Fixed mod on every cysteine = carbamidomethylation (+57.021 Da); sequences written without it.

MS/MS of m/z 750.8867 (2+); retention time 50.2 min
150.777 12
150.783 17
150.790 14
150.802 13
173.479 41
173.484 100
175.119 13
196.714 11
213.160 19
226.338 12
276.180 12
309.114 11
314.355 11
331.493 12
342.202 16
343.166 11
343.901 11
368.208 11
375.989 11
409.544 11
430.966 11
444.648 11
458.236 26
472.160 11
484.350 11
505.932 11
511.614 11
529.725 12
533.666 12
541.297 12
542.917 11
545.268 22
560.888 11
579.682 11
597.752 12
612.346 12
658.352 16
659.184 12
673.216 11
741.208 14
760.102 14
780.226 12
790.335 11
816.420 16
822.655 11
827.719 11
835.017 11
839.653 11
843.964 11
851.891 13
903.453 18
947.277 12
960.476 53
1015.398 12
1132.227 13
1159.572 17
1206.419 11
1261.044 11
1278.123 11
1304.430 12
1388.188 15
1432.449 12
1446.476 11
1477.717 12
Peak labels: [(175.12, "y_1"), (458.24, "y_4"), (545.27, "y_5"), (658.35, "y_6"), (816.42, "y_8"), (903.45, "y_9"), (960.48, "y_10"), (1159.57, "y_12"), (213.16, "b_2"), (342.20, "b_3"), (541.30, "b_5")]
Interpretation: VLEAQGSSALSPADR
Posterior probability: 0.99
PTMs: none
Elemental formula: C62H105N19O24
Bond coverage: 9 of 14
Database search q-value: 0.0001
Taxon: Chlamydomonas reinhardtii
Neutral mass: 1499.759 Da

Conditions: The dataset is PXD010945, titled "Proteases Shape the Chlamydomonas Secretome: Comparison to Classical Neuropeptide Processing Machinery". The origin of the sample is Chlamydomonas reinhardtii. Soluble secretome of mating Chlamydomonas reinhardtii gametes (plus and minus mixed) was analysed to find proteases and cleaved extracellular matrix proteins such as pherophorins. Proteins were fractionated by SDS-PAGE gel slices and identified by LC-MS/MS. Runs are replicate secretome preparations without a comparison between conditions. Sample details: material: soluble secretome of mating gametes; extract: SDS-PAGE gel slice, tryptic digest. Digestion protease: trypsin. Instrument: Orbitrap Fusion (fragmentation by HCD).